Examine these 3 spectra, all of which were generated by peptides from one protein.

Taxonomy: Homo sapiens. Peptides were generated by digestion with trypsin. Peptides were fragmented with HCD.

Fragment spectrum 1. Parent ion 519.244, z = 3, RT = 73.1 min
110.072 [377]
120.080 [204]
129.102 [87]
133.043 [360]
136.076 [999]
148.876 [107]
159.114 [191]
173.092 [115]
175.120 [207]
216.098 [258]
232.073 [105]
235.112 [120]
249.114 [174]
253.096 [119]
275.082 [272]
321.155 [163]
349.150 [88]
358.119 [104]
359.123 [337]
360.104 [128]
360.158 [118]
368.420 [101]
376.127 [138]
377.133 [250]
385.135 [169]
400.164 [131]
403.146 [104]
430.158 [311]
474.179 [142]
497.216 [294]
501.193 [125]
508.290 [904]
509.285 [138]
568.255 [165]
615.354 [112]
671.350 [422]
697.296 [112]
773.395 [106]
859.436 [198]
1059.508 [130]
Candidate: PFDHAESTYGLYR
Match confidence: almost certain
Also possible: none
Ion assignments: 136.076 (immonium Y); 508.290 (y4); 671.350 (y5); 110.072 (immonium H); 497.216 (b4); 175.120 (y1); 120.080 (immonium F); 859.436 (y7); 249.114 (b4++); 568.255 (b5); 321.155 (y2-NH3); 400.164 (internal-FDH); 1059.508 (y9); 253.096 (internal-DH); 360.158 (b3); 697.296 (b6); 349.150 (b6++)

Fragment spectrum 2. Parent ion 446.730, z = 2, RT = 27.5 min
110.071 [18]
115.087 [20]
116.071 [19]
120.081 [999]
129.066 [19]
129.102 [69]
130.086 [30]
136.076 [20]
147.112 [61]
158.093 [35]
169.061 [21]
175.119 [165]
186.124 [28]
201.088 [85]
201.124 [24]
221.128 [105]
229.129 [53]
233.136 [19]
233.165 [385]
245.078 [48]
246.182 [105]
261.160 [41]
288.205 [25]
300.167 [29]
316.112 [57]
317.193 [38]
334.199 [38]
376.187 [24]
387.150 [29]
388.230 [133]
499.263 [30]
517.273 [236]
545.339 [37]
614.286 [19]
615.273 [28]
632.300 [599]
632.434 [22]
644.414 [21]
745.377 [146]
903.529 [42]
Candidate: FLDEAAAR
Match confidence: almost certain
Also possible: none
Ion assignments: 120.081 (immonium F); 632.300 (y6); 233.165 (a2); 517.273 (y5); 175.119 (y1); 745.377 (y7); 388.230 (y4); 201.088 (internal-EA); 316.112 (internal-DEA); 229.129 (y2-NH3); 245.078 (internal-DE); 261.160 (b2); 317.193 (y3); 158.093 (y1-NH3); 499.263 (y5-H2O); 387.150 (internal-DEAA); 300.167 (y3-NH3); 615.273 (y6-NH3); 376.187 (b3); 614.286 (y6-H2O)

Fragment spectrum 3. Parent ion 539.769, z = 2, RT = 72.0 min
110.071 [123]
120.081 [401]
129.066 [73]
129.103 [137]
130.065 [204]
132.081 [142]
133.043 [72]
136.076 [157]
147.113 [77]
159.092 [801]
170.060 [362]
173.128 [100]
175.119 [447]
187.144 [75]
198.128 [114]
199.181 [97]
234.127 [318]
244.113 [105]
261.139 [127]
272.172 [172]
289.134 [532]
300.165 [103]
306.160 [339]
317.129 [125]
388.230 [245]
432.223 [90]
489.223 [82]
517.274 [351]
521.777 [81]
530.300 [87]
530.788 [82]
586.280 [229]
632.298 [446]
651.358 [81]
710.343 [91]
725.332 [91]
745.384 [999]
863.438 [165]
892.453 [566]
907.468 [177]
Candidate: WFLDEAAAR
Match confidence: almost certain
Also possible: none
Ion assignments: 745.384 (y7); 159.092 (immonium W); 892.453 (y8); 175.119 (y1); 632.298 (y6); 120.081 (immonium F); 517.274 (y5); 306.160 (a2); 388.230 (y4); 300.165 (y3-NH3)

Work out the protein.
6-phosphogluconolactonase (PGLS, O95336).

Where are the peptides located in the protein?
PFDHAESTYGLYR (84-96), WFLDEAAAR (238-246), FLDEAAAR (239-246).

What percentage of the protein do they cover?
They account for 22 of the protein's 258 residues (9%).